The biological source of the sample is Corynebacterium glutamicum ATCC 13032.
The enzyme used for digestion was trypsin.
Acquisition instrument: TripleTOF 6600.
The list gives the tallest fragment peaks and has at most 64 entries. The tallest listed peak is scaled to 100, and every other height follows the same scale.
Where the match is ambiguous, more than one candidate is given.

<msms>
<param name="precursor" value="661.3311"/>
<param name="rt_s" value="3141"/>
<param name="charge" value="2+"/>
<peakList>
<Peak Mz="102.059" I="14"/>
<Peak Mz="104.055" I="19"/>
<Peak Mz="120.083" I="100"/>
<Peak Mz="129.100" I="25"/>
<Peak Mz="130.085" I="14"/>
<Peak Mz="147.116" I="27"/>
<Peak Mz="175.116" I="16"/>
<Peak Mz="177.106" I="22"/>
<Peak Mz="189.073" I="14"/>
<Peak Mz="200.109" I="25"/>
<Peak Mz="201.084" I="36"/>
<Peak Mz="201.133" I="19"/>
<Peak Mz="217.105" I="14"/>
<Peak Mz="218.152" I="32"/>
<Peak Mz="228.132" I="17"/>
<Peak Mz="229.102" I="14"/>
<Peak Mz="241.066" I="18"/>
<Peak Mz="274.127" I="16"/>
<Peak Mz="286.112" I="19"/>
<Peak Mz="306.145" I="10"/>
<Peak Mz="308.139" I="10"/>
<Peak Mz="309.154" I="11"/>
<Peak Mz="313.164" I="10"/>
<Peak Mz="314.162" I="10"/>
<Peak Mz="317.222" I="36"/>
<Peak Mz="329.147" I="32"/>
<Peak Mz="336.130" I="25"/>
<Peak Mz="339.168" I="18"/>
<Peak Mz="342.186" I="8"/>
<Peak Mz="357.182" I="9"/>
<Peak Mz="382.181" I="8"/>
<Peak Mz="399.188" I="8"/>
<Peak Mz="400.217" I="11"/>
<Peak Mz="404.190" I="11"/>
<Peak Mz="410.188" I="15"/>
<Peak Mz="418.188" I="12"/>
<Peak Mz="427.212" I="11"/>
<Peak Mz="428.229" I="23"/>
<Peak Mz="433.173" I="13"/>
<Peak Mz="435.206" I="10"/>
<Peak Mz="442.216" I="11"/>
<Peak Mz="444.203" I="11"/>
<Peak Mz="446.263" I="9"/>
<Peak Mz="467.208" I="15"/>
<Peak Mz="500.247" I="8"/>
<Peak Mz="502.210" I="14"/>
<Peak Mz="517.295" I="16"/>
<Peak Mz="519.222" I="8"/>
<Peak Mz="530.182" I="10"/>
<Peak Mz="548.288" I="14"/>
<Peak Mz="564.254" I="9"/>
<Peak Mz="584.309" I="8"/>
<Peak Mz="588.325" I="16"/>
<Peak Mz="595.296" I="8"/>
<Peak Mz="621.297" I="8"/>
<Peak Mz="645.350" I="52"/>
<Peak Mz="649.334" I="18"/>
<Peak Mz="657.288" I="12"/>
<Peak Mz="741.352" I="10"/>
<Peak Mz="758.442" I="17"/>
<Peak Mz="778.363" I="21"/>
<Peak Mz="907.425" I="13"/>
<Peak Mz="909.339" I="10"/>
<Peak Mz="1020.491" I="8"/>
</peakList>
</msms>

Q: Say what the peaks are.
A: 218.15 y2 +AK, 317.22 y3 +V, 446.26 y4 +E, 517.30 y5 +A, 588.33 y6 +A, 645.35 y7 +G, 758.44 y8 +L, 189.07 b2 +MG, 130.09 y1-NH3, 428.23 y9-NH3 2+, 308.14 a3, 329.15 internal GAAE, 104.06 imm M, 120.08 imm F

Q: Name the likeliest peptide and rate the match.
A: MGFNNLGAAEVAK 99%
Another precursor seems to contribute: SSELEETLMER (2+), giving 435.21 y3, 548.29 y4, 649.33 y5, 907.43 y7